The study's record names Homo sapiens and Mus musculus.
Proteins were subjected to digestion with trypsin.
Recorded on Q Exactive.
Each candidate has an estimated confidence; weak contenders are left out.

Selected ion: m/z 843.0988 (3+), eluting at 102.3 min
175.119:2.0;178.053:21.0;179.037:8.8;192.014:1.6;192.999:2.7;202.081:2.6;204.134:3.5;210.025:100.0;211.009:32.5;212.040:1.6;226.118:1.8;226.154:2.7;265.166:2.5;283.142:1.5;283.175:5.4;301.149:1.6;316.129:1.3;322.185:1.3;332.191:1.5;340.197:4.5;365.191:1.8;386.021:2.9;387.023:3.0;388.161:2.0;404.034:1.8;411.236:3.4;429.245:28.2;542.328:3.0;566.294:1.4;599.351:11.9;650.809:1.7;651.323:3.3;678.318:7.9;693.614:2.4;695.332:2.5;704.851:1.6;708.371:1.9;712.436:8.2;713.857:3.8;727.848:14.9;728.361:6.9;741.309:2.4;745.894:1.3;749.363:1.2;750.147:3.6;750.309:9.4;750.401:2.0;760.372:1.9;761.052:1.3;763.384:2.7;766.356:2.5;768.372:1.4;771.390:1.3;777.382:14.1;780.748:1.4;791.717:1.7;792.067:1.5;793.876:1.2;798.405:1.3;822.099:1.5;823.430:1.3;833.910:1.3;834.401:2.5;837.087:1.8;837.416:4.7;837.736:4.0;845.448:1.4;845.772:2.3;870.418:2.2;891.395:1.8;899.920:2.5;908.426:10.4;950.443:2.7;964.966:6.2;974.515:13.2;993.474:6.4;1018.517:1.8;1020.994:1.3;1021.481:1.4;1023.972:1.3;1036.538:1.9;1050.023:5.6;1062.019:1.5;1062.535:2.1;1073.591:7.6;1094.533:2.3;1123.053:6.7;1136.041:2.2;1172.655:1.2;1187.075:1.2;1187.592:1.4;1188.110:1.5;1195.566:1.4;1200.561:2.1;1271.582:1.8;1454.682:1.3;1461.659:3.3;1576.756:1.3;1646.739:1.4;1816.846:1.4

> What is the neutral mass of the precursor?
2526.275 Da. Working: subtract the proton mass 1.00728 from the m/z, then multiply by 3.

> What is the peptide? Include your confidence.
GPKGPEEKKDC[Carbamidomethyl]EVVMMIGLPGAGK
Estimated confidence: near certain

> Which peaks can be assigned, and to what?
y2	204.134
internal-PGA	226.118
b3-H2O	265.166
internal-PGAG	283.142
b3	283.175
b4-H2O	322.185
y4	332.191
b4	340.197
y5	429.245
y6	542.328
b6	566.294
y7	599.351
b12(2+)	678.318
b7	695.332
y8	712.436
b13(2+)	727.848
b14-H2O(2+)	768.372
b14(2+)	777.382
b8	823.430
b15-H2O(2+)	833.910
b15-NH3(2+)	834.401
parent-H2O(3+)	837.087
parent-NH3(3+)	837.416
b16-NH3(2+)	899.920
b16(2+)	908.426
b17(2+)	964.966
y10	974.515
b18(2+)	993.474
b19(2+)	1050.023
y11	1073.591
y20(2+)	1094.533
y21(2+)	1123.053
y12	1172.655
b13	1454.682
y15	1576.756

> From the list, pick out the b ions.
b3, b4, b6, b7, b8, b12, b13, b14, b16, b17, b18 and b19.

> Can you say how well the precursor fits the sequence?
The theoretical value, m/z 843.0954, yields a relative error of +4.0 ppm.

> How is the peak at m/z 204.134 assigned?
The ion y2 accounts for m/z 204.134: the last 2 residues (GK), charge 1+.

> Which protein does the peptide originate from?
Heterogeneous nuclear ribonucleoprotein U (HNRNPU, Q00839, Homo sapiens), residues 487 to 510 (not unique: other genes encoding it, 1).